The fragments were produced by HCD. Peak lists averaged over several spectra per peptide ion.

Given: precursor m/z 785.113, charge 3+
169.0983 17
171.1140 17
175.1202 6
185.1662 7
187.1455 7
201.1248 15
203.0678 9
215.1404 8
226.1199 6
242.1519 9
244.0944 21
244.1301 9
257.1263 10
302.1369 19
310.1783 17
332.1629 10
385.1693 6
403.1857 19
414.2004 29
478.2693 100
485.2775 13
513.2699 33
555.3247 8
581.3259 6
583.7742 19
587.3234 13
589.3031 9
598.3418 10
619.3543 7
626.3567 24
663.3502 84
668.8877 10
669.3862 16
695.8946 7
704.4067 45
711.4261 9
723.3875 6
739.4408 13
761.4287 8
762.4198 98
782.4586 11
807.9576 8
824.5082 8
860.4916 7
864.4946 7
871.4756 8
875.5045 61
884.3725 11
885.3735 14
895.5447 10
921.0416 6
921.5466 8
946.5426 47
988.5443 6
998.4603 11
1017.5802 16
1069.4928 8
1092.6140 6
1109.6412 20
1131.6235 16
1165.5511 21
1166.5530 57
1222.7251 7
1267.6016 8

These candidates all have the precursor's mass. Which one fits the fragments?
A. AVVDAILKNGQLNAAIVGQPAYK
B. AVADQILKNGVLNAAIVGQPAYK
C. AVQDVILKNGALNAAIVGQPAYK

Option C, AVQDVILKNGALNAAIVGQPAYK. Ion matches (b and y): 14 for A, 17 for B and 21 for C.

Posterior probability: 99%
Annotated peaks:
169.0983	int(PA)
171.1140	b2
226.1199	int(QP)
242.1519	int(GAL)
244.0944	int(QD)
257.1263	int(NAA)
310.1783	y2
332.1629	int(PAY)
414.2004	b4
478.2693	y4
485.2775	a5
513.2699	b5
555.3247	b11^2
589.3031	y5-NH3
626.3567	b6
663.3502	y6
668.8877	b13^2
669.3862	b13^2+i
695.8946	b14-NH3^2
704.4067	b14^2
739.4408	b7
761.4287	y22^3
762.4198	y7
807.9576	y16^2
864.4946	y17^2
875.5045	y8
921.0416	y18^2
921.5466	y18^2+i
946.5426	y9
1017.5802	y10
1092.6140	b11-NH3
1109.6412	b11
1131.6235	y11
1222.7251	b12